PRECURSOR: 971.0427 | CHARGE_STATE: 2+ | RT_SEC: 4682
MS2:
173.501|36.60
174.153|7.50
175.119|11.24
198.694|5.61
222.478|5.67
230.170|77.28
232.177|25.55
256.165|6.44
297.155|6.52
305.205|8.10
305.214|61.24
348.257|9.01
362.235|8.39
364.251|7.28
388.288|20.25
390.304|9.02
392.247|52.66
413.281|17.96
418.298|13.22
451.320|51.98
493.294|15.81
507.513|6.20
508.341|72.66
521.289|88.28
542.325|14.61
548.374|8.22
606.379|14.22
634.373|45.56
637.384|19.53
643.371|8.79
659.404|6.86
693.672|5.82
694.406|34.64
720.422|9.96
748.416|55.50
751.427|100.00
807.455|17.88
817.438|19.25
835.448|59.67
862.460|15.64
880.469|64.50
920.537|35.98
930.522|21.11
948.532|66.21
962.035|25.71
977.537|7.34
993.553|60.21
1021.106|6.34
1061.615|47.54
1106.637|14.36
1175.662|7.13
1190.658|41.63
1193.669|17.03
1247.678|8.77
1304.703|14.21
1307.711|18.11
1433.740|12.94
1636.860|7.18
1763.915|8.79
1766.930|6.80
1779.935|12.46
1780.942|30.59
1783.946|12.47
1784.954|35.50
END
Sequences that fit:
* (tmtpro)-SELNSLLEGGEGK(tmtpro): 99%
Modifications: a TMTpro tag on the N-terminus and a TMTpro tag on K13; Elemental formula: C71[13C]14H143N17[15N]4O29; Intensity explained: 73%; Stretches of unproven order: none
Annotated peaks:
mz,ion
751.427,y5
521.289,b2
508.341,y2
948.532,b6
880.469,y6
305.214,intact tag
993.553,y7
835.448,b5
748.416,b4
392.247,b1
451.320,y1
1061.615,b7
634.373,b3
1190.658,b8
920.537,a6
694.406,y4
962.035,parent-H2O²⁺
930.522,b6-H2O
637.384,y3
817.438,b5-H2O
1307.711,y10
807.455,a5
1193.669,y9
493.294,a2
862.460,y6-H2O
1106.637,y8
606.379,a3
1304.703,b10
1433.740,b11
720.422,a4
1247.678,b9
364.251,a1
1175.662,y9-H2O

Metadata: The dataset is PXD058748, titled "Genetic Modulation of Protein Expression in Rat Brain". The sample under study is from Rattus norvegicus. Recorded for this sample: material: whole brain. Cleavage enzyme: trypsin. Data were collected with HCD fragmentation on Orbitrap Fusion.